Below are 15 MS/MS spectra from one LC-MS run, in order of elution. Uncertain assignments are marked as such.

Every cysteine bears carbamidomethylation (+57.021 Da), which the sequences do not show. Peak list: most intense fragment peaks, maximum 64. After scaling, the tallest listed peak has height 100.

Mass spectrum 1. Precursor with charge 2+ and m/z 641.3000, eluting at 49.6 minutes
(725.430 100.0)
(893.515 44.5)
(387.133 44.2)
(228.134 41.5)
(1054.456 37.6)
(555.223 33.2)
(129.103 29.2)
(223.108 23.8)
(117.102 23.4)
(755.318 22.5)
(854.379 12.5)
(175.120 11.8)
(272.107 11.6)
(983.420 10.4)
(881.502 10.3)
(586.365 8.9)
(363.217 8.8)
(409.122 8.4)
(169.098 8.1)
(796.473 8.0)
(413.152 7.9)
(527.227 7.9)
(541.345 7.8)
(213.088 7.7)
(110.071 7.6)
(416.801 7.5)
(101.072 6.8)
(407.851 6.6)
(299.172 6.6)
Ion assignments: 175.12 = y1, 755.32 = y7, 854.38 = y8, 983.42 = y9, 1054.46 = y10, 228.13 = b2, 299.17 = b3, 101.07 = Imm-Q
Putative peptide: VQAEVSSMSGMR
Assignment confidence: high
Molecular formula: C50H88N16O19S2
Monoisotopic mass: 1280.5853 Da

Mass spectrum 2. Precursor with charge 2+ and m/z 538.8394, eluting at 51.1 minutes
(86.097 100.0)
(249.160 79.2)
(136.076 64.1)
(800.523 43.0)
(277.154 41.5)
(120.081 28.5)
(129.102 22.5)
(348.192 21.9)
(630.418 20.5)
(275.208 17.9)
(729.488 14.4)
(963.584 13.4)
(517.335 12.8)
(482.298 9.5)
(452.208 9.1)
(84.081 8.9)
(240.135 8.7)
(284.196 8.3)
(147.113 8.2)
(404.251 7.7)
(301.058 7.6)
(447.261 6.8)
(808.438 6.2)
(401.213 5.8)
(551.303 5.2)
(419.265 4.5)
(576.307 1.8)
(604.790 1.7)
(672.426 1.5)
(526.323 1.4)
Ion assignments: 147.11 = y1, 275.21 = y2, 404.25 = y3, 517.34 = y4, 630.42 = y5, 729.49 = y6, 800.52 = y7, 963.58 = y8, 482.30 = y8²⁺, 277.15 = b2, 348.19 = b3, 447.26 = b4, 129.10 = y1-H2O, 249.16 = a2, 419.27 = a4, 284.20 = int AVI, 84.08 = Imm-K-NH3, 86.10 = Imm-L/I, 136.08 = Imm-Y
Putative peptide: IYAVIIEKK
Assignment confidence: very high
Molecular formula: C52H89N11O13
Monoisotopic mass: 1075.6641 Da

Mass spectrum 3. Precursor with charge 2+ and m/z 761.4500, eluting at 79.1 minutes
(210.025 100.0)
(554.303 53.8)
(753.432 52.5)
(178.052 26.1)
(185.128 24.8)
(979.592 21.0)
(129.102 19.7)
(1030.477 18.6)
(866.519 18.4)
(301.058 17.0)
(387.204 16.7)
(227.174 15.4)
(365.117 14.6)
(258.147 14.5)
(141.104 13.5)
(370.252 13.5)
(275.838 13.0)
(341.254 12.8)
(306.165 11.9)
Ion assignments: 554.30 = y5, 753.43 = y7, 866.52 = y8, 979.59 = y9, 185.13 = b2
Putative peptide: AIVCVLLAKPGPQR
Assignment confidence: high
Molecular formula: C68H120N20O17S
Monoisotopic mass: 1520.8861 Da

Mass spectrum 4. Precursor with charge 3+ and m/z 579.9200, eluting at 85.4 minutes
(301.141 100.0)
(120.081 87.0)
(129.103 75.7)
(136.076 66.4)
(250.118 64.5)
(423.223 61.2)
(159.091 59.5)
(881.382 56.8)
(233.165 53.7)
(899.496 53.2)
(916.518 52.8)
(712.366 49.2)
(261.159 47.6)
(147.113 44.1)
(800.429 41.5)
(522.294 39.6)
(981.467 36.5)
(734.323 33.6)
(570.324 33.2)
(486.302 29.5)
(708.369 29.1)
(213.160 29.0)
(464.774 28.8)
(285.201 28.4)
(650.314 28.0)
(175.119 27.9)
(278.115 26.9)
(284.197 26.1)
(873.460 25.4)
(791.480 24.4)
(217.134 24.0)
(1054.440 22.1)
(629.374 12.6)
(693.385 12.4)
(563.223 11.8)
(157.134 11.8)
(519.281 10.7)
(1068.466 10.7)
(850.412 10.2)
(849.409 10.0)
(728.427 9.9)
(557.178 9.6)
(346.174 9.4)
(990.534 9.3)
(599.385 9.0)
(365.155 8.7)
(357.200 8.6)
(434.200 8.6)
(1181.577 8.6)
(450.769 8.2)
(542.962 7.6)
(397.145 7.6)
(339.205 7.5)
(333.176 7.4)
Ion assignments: 147.11 = y1, 423.22 = y3, 522.29 = y4, 708.37 = y5, 981.47 = y8, 1181.58 = y10, 557.18 = b5, 129.10 = y1-H2O, 346.17 = y5-NH3²⁺, 397.15 = int GDHS, 120.08 = Imm-F, 159.09 = Imm-W
Putative peptide: SCGDHSIGDTWVFEK
Assignment confidence: high
Molecular formula: C75H108N20O26S
Monoisotopic mass: 1736.7464 Da

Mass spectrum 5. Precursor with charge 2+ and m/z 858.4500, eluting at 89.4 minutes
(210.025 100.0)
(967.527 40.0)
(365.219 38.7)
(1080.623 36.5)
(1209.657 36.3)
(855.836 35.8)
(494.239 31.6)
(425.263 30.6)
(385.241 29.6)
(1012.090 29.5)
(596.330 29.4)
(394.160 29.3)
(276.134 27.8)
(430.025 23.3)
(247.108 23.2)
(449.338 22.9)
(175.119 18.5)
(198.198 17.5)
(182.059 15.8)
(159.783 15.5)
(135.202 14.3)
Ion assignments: 175.12 = y1, 425.26 = y3, 967.53 = y8, 1080.62 = y9, 1209.66 = y10, 394.16 = b3, 596.33 = y10-H2O²⁺, 247.11 = b2-H2O
Putative peptide: YTEIELADKIDHLR
Assignment confidence: high
Molecular formula: C76H122N20O25
Monoisotopic mass: 1714.8890 Da

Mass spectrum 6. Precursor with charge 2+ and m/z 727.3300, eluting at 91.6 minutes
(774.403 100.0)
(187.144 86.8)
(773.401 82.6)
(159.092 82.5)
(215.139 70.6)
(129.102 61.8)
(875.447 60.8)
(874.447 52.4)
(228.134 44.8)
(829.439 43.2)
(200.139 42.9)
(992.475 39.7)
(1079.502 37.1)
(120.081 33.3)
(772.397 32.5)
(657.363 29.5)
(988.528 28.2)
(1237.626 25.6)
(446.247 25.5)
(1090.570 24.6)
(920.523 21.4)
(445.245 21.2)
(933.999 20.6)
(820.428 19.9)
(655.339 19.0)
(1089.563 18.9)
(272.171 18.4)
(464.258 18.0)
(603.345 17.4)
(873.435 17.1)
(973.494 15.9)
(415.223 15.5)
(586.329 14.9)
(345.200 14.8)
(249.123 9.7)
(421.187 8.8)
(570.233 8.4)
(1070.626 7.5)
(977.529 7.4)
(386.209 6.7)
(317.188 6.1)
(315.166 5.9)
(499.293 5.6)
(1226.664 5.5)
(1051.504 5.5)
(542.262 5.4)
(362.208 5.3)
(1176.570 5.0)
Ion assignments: 272.17 = y2, 386.21 = y3, 499.29 = y4, 586.33 = y5, 657.36 = y6, 820.43 = y7, 992.48 = y9, 1079.50 = y10, 159.09 = Imm-W
Putative peptide: GMWSGDYASINPR
Assignment confidence: very high
Molecular formula: C63H92N18O20S
Monoisotopic mass: 1452.6456 Da

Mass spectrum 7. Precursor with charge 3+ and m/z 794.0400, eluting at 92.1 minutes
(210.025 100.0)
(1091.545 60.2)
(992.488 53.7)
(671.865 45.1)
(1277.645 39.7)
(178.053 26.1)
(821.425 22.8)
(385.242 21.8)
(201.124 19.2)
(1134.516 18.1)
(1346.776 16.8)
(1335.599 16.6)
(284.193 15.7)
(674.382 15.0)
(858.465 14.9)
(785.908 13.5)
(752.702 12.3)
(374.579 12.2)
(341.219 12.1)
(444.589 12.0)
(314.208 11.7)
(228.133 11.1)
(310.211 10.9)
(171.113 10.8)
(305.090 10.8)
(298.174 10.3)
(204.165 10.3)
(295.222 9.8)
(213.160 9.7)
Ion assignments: 992.49 = y9, 1091.55 = y10, 1277.65 = y11, 201.12 = b2, 305.09 = int SGC
Putative peptide: LSGCEEGQELWVETETAEGKK
Assignment confidence: low

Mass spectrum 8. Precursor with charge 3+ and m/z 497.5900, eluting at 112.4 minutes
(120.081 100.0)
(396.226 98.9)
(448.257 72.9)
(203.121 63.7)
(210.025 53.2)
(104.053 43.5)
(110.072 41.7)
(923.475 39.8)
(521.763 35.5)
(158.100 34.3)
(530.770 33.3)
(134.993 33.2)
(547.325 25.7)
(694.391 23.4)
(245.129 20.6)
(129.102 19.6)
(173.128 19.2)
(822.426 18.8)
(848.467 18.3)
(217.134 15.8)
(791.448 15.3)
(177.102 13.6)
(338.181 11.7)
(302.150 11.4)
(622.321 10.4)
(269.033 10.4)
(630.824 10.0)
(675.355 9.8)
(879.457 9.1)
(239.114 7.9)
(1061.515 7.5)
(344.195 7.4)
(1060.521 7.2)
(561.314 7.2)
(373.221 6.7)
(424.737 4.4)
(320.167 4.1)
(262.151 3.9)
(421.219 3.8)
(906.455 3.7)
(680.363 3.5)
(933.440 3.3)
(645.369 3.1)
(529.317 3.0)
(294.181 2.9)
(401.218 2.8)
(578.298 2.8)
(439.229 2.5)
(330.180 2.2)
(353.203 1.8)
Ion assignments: 262.15 = y2, 561.31 = y4, 675.36 = y5, 338.18 = y5²⁺, 822.43 = y6, 923.48 = y7, 1060.52 = y8, 530.77 = y8²⁺, 630.82 = y10²⁺, 680.36 = y11²⁺, 245.13 = y2-NH3, 906.46 = y7-NH3, 521.76 = y8-H2O²⁺, 578.30 = y9-H2O²⁺, 622.32 = y10-NH3²⁺, 203.12 = a2, 239.11 = int HT, 439.23 = int SLHT, 104.05 = Imm-M, 110.07 = Imm-H, 120.08 = Imm-F, 1061.52 = y8 isotope
Putative peptide: MVSLHTFNLWSR
Assignment confidence: very high
Molecular formula: C68H103N19O17S
Monoisotopic mass: 1489.7500 Da

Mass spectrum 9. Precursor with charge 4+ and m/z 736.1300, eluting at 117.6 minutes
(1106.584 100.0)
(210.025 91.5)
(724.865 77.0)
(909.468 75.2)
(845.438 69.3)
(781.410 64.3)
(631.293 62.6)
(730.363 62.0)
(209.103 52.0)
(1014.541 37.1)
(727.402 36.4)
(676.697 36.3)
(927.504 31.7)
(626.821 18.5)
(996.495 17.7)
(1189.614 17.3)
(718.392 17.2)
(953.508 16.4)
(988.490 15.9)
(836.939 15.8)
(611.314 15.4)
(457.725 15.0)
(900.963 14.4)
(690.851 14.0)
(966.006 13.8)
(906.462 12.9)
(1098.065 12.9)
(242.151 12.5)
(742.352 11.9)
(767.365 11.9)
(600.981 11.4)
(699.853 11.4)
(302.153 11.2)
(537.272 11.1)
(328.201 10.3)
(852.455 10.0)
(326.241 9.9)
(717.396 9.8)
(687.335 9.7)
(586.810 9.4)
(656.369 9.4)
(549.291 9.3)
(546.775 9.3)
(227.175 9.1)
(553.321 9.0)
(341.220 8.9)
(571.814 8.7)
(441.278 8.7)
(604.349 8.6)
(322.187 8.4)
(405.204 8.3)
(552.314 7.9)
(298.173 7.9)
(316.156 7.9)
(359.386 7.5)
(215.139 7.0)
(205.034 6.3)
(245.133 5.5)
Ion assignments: 552.31 = y10²⁺, 724.87 = y13²⁺, 781.41 = y14²⁺, 845.44 = y15²⁺, 909.47 = y16²⁺, 966.01 = y17²⁺, 1014.54 = y18²⁺, 676.70 = y18³⁺, 1106.58 = y20²⁺, 209.10 = b2, 322.19 = b3, 631.29 = b6, 316.16 = b6²⁺, 730.36 = b7, 457.73 = b9²⁺, 626.82 = b12²⁺, 690.85 = b13²⁺, 836.94 = y15-NH3²⁺, 900.96 = y16-NH3²⁺, 1098.07 = y20-NH3²⁺, 405.20 = b8-H2O²⁺, 242.15 = int LQ, 298.17 = int SPL
Putative peptide: AHIDGHVPSPLQQLSEEESSIVGTVRR
Assignment confidence: high
Molecular formula: C125H205N39O43
Monoisotopic mass: 2940.5053 Da

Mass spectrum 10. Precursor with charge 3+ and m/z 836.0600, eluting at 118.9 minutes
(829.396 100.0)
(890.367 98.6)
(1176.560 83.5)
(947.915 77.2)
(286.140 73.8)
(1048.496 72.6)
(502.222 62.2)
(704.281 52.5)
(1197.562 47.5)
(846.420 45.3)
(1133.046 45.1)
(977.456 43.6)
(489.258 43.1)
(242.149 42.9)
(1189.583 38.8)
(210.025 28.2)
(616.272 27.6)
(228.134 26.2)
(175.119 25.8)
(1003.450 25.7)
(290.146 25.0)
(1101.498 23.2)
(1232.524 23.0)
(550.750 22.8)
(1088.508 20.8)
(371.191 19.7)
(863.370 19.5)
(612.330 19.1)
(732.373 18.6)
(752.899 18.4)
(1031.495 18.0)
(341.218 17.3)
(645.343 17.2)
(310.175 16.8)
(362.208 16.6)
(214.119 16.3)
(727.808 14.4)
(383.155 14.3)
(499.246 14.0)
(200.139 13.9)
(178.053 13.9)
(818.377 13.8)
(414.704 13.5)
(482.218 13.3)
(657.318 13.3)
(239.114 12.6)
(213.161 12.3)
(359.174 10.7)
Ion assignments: 175.12 = y1, 489.26 = y4, 645.34 = y6, 732.37 = y7, 846.42 = y8, 977.46 = y9, 1048.50 = y10, 1176.56 = y11, 550.75 = b9²⁺, 616.27 = b10²⁺, 829.40 = y8-NH3, 414.70 = y8-H2O²⁺, 214.12 = int GVG, 359.17 = int MVQ
Putative peptide: LHMQQNYANMVQAMNSGVGWAR
Assignment confidence: high
Molecular formula: C106H164N34O31S3
Monoisotopic mass: 2505.1464 Da
Probable second peptide in the scan: IQEVPHEGPMCDLLWSDPDDR [z=3] - 242.15 = b2, 290.15 = y2, 371.19 = b3, 502.22 = y4, 704.28 = y6, 890.37 = y7, 1003.45 = y8

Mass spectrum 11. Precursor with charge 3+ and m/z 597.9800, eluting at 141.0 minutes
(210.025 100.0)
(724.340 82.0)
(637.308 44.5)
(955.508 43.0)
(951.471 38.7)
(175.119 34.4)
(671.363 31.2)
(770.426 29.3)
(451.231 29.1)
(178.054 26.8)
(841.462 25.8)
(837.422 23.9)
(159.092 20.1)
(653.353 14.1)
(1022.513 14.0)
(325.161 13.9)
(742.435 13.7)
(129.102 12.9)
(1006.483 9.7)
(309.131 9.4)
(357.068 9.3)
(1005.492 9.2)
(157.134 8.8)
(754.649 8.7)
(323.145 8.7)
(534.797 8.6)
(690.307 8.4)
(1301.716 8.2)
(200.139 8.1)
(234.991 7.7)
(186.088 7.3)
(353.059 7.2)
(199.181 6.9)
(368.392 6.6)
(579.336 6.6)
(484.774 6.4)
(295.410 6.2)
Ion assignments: 175.12 = y1, 451.23 = y3, 637.31 = y4, 724.34 = y5, 837.42 = y6, 951.47 = y7, 1022.51 = y8, 671.36 = b6, 770.43 = b7, 841.46 = b8, 955.51 = b9, 534.80 = b10²⁺, 1005.49 = y8-NH3, 653.35 = b6-H2O, 742.44 = a7, 186.09 = int AN, 159.09 = Imm-W
Putative peptide: GRWALSVANLSWFER
Assignment confidence: very high
Molecular formula: C83H122N24O21
Monoisotopic mass: 1790.9216 Da

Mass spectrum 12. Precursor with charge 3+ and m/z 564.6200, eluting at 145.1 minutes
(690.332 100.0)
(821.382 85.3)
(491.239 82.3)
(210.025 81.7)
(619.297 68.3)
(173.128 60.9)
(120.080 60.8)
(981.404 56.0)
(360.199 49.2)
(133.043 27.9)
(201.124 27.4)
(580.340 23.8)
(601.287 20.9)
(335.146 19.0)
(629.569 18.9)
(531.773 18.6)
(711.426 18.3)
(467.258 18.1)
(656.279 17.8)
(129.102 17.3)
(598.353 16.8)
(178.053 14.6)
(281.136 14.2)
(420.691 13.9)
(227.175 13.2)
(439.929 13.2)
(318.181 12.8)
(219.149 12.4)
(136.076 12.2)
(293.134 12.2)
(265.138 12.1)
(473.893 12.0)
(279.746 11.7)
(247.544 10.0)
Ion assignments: 360.20 = y3, 491.24 = y4, 619.30 = y5, 690.33 = y6, 821.38 = y7, 981.40 = y8, 598.35 = b6, 467.26 = b5-H2O, 580.34 = b6-H2O, 227.18 = int IL, 133.04 = Imm-C(cam)
Putative peptide: QTLAAILCMAQMANR
Assignment confidence: very high
Molecular formula: C69H122N22O21S3
Monoisotopic mass: 1690.8317 Da

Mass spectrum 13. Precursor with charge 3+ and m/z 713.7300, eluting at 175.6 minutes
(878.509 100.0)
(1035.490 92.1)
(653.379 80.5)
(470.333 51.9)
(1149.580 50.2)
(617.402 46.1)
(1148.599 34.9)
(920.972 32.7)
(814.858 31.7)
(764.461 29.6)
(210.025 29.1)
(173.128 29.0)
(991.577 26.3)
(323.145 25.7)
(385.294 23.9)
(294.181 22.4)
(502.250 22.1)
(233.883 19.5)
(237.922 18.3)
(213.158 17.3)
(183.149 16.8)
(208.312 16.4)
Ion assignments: 470.33 = y4, 617.40 = y5, 764.46 = y6, 878.51 = y7, 1035.49 = b9, 1148.60 = b10
Putative peptide: KTSIFVEDDIINFFPIIK
Assignment confidence: high
Molecular formula: C103H159N21O28
Monoisotopic mass: 2138.1663 Da

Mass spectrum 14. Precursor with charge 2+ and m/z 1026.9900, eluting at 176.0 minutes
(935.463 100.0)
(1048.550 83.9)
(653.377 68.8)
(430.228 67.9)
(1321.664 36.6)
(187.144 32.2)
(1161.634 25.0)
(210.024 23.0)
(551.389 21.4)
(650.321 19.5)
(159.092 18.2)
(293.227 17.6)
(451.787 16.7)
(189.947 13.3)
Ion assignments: 430.23 = y4, 935.46 = y9, 1048.55 = y10, 1161.63 = y11, 1321.66 = y12, 187.14 = a2
Putative peptide: TIECDLCILAMGFVGPEK
Assignment confidence: high
Molecular formula: C89H145N21O28S3
Monoisotopic mass: 2051.9730 Da

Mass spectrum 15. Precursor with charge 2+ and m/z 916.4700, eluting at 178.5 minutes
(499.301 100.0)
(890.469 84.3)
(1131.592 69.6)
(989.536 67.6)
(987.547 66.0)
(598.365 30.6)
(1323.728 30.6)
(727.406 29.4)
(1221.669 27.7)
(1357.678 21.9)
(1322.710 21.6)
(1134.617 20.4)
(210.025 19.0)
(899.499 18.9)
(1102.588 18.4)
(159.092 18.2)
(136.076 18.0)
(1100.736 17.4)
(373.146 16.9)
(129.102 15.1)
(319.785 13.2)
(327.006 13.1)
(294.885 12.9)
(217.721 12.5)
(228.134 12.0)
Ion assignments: 499.30 = y4, 598.37 = y5, 987.55 = y8, 1134.62 = y9, 1221.67 = y10, 1322.71 = y11
Putative peptide: FGGTFTSFFEIVPNIR
Assignment confidence: high
Molecular formula: C88H126N20O23
Monoisotopic mass: 1830.9305 Da

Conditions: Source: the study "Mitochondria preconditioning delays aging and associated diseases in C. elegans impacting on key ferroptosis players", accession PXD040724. Sampled organism(s): Caenorhabditis elegans. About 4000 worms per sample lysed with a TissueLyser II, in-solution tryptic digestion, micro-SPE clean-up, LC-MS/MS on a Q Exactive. Proteins were cut into peptides with trypsin. Spectra were acquired on Q Exactive.